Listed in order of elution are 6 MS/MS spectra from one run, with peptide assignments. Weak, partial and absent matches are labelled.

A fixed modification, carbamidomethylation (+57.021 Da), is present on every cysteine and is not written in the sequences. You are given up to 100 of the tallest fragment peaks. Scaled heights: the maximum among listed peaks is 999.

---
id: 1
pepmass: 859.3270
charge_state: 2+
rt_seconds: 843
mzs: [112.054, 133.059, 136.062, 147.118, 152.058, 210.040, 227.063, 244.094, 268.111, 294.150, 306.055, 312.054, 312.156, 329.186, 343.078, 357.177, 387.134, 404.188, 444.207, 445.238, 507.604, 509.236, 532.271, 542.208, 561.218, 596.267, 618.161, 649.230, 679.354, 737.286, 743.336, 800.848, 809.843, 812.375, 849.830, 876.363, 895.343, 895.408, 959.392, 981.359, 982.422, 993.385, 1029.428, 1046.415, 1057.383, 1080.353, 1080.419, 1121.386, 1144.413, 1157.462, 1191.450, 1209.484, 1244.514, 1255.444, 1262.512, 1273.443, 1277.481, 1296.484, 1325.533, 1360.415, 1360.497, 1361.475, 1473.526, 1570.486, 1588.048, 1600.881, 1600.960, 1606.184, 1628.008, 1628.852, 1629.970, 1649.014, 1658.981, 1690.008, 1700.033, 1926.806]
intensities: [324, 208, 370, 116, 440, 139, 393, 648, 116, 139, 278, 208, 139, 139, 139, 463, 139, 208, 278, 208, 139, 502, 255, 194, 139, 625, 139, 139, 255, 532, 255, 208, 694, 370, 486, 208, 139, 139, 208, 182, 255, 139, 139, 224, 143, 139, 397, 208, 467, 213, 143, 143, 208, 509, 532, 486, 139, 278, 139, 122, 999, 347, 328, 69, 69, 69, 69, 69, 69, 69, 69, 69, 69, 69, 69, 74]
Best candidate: NEISY(ph)GQRESMS(ph)R picked at isotope +1
Confidence in the match: 0.25
Alternatives: NEISYGQRES(ph)MS(ph)R picked at isotope +1 (confidence 0.10); NEISY(ph)GQRES(ph)MSR picked at isotope +1 (confidence 0.05)
Positional isomers that this scan does not fully resolve.
Matched peaks (top candidate): 227.063 = b2-NH3 | 244.094 = b2 | 329.186 = a3 | 357.177 = b3 | 444.207 = b4 | 737.286 = y11++ | 809.843 = precursor-H3PO4++ | 849.830 = precursor-H2O++ | 1157.462 = b9 | 1244.514 = b10 | 1255.444 = y9-H2O | 1262.512 = y10-H3PO4 | 1273.443 = y9 | 1360.497 = y10

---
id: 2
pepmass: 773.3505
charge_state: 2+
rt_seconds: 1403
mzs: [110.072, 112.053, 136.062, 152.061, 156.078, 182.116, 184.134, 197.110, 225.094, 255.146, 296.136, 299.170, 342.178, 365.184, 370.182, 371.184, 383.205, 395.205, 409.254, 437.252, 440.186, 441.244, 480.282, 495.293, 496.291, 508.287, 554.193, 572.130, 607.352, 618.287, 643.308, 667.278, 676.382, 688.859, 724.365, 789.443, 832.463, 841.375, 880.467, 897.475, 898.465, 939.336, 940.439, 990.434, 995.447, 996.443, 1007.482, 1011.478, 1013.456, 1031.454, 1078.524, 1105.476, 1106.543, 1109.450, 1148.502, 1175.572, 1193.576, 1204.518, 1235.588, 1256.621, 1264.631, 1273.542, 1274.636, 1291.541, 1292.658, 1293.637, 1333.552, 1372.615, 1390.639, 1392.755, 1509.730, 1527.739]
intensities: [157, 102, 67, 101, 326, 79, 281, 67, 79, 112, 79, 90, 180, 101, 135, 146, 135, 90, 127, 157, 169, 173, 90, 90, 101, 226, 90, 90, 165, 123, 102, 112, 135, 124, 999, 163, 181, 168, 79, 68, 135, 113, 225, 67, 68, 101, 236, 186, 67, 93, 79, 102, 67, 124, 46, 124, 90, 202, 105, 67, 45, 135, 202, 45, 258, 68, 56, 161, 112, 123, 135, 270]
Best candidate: VLSHAVS(ph)ESDVSVH
Confidence in the match: 0.95
Matched peaks: 110.072 = H immonium | 156.078 = y1 | 255.146 = y2 | 296.136 = SHA internal | 342.178 = y3 | 395.205 = SHAV internal | 409.254 = a4 | 437.252 = b4 | 441.244 = y4 | 508.287 = b5 | 607.352 = b6 | 618.287 = y12-H3PO4++ | 643.308 = y6 | 667.278 = y12++ | 676.382 = b7-H3PO4 | 724.365 = precursor-H3PO4++ | 841.375 = y8-H3PO4 | 939.336 = y8 | 940.439 = y9-H3PO4 | 990.434 = b9 | 1007.482 = b10-H3PO4 | 1011.478 = y10-H3PO4 | 1105.476 = b10 | 1106.543 = b11-H3PO4 | 1109.450 = y10 | 1193.576 = b12-H3PO4 | 1204.518 = b11 | 1235.588 = y12-H3PO4 | 1273.542 = b12-H2O | 1291.541 = b12 | 1292.658 = b13-H3PO4 | 1333.552 = y12 | 1372.615 = b13-H2O | 1390.639 = b13

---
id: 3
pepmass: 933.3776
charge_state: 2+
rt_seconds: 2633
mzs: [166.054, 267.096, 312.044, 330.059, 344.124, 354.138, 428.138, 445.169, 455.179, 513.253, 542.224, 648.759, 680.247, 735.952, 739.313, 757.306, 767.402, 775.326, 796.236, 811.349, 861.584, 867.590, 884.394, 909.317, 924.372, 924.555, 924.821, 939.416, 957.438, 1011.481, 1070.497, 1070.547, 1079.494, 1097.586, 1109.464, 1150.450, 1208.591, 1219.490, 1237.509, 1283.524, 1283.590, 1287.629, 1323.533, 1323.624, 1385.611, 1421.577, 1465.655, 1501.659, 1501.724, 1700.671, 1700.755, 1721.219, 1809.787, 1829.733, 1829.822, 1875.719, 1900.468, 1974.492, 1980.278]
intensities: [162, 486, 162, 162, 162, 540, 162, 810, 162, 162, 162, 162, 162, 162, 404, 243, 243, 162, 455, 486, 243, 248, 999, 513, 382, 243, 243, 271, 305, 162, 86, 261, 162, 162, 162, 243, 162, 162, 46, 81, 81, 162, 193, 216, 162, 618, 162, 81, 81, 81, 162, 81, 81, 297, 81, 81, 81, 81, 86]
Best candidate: DNNTPSQSIISS(ph)STSTM(ox)
Confidence in the match: 0.50
Alternatives: DNNTPSQSIISSS(ph)TSTM(ox) (confidence 0.35); DNNTPSQSIIS(ph)SSTSTM(ox) (confidence 0.15)
Positional isomers that this scan does not fully resolve.
Matched peaks (top candidate): 166.054 = y1 | 267.096 = y2 | 344.124 = b3 | 354.138 = y3 | 428.138 = b4-NH3 | 445.169 = b4 | 455.179 = y4 | 542.224 = b5 | 739.313 = b7-H2O | 757.306 = b7 | 796.236 = y7 | 811.349 = y8-H3PO4 | 884.394 = precursor-H3PO4++ | 909.317 = y8 | 924.372 = precursor-H2O++ | 939.416 = b9-H2O | 957.438 = b9 | 1011.481 = y10-H3PO4 | 1070.497 = b10 | 1109.464 = y10 | 1219.490 = y11-H2O | 1237.509 = y11 | 1323.624 = y13-H3PO4 | 1421.577 = y13 | 1501.659 = b15-H3PO4 | 1700.671 = b16

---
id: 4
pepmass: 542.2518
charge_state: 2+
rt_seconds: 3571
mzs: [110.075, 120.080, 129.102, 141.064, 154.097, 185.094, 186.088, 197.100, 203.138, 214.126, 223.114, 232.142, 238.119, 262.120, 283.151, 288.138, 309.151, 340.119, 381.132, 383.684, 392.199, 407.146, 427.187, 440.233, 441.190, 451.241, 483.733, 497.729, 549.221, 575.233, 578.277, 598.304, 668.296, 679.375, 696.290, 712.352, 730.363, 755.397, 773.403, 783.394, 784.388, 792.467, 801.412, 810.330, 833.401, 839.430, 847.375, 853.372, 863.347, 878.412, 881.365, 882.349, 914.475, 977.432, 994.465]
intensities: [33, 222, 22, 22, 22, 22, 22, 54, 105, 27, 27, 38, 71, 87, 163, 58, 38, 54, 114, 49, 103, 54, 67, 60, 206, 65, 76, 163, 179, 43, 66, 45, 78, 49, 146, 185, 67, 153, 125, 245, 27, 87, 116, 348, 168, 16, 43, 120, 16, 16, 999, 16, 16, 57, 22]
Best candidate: GRS(ph)PAFNALA
Confidence in the match: 0.99
Matched peaks: 120.080 = F immonium | 186.088 = NA internal | 197.100 = b2-NH3 | 203.138 = y2 | 214.126 = b2 | 262.120 = FN internal | 283.151 = b3-H3PO4 | 381.132 = b3 | 392.199 = b8-H3PO4++ | 441.190 = b8++ | 451.241 = b5-H3PO4 | 497.729 = b9++ | 549.221 = b5 | 598.304 = b6-H3PO4 | 668.296 = a6 | 696.290 = b6 | 712.352 = b7-H3PO4 | 783.394 = b8-H3PO4 | 810.330 = b7 | 853.372 = a8 | 863.347 = b8-H2O | 881.365 = b8 | 977.432 = b9-NH3 | 994.465 = b9

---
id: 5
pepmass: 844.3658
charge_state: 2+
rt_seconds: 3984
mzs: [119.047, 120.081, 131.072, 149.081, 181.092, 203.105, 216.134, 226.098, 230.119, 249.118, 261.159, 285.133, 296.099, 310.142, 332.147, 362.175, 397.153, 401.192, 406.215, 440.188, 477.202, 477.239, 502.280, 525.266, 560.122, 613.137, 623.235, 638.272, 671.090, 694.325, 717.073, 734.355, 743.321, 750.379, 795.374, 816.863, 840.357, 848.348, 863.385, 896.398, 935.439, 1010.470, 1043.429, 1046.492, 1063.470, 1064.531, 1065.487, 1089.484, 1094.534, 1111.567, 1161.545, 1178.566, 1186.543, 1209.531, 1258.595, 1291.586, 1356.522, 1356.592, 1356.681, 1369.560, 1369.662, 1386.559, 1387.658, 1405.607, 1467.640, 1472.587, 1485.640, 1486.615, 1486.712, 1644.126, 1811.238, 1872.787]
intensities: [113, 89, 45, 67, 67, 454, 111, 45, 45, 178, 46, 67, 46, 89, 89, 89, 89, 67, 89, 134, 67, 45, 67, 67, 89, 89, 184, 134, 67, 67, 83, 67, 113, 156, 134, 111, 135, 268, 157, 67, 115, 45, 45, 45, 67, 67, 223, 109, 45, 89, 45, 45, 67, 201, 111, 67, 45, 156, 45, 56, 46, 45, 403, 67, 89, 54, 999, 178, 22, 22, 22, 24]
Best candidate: SKT(ph)PEPQPTYFEPS
Confidence in the match: 0.65
Alternatives: S(ph)KTPEPQPTYFEPS (confidence 0.35)
Positional isomers that this scan does not fully resolve.
Matched peaks (top candidate): 120.081 = F immonium | 203.105 = y2 | 216.134 = b2 | 332.147 = y3 | 362.175 = PTY internal | 397.153 = b3 | 525.266 = b5-H3PO4 | 623.235 = b5 | 694.325 = b12-H3PO4++ | 734.355 = PQPTYF internal | 743.321 = y6 | 750.379 = b7-H3PO4 | 795.374 = precursor-H3PO4++ | 848.348 = b7 | 1065.487 = y9 | 1209.531 = b10 | 1258.595 = b11-H3PO4 | 1291.586 = y11 | 1356.592 = b11 | 1387.658 = b12-H3PO4 | 1467.640 = b12-H2O | 1472.587 = y12 | 1485.640 = b12

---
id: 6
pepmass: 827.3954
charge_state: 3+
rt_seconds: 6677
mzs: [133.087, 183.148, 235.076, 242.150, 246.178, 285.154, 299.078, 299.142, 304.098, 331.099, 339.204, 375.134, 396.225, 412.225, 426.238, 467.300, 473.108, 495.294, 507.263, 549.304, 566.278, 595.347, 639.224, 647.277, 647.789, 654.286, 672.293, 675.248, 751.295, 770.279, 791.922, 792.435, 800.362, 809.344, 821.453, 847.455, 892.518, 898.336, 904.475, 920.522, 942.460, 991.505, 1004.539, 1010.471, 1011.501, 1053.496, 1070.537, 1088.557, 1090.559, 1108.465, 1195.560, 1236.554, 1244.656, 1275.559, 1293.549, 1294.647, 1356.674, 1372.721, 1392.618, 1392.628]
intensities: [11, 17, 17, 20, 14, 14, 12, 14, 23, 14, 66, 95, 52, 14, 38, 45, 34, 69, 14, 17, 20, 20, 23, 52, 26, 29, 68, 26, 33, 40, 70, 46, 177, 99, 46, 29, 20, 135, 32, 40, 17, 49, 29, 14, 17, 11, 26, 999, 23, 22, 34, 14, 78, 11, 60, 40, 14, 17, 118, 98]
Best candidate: SM(ox)S(ph)APSLQPLQGVPSGGLQSSEVK
Confidence in the match: 0.70
Alternatives: S(ph)M(ox)SAPSLQPLQGVPSGGLQSSEVK (confidence 0.25)
Positional isomers that this scan does not fully resolve.
Matched peaks (top candidate): 235.076 = b2 | 242.150 = LQ internal | 246.178 = y2 | 285.154 = QGV internal | 304.098 = b3-H3PO4 | 339.204 = LQP internal | 375.134 = b4-H3PO4 | 396.225 = PLQG internal | 426.238 = PSLQ internal | 473.108 = b4 | 495.294 = PLQGV internal | 672.293 = b7-H3PO4 | 770.279 = b7 | 791.922 = y16++ | 800.362 = b8-H3PO4 | 847.455 = y8 | 898.336 = b8 | 904.475 = y9 | 991.505 = y10 | 1004.539 = y20++ | 1070.537 = y11-H2O | 1088.557 = y11 | 1108.465 = b10 | 1195.560 = b12-H3PO4 | 1236.554 = b11 | 1244.656 = y13 | 1275.559 = b12-H2O | 1293.549 = b12 | 1294.647 = b13-H3PO4 | 1372.721 = y14 | 1392.618 = b13

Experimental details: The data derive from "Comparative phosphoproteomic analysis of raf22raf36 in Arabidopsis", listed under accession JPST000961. This sample is of Arabidopsis thaliana origin. The study examines how the Raf-like kinases Raf36 and Raf22, which act downstream of SnRK2 kinases, shape abscisic acid (ABA) signalling in Arabidopsis. Phosphoproteomes of wild-type and raf22raf36-1 double mutant plants were compared to find proteins phosphorylated downstream of these kinases. The peptides come from proteins digested with trypsin. Note that the instrument was TripleTOF 5600.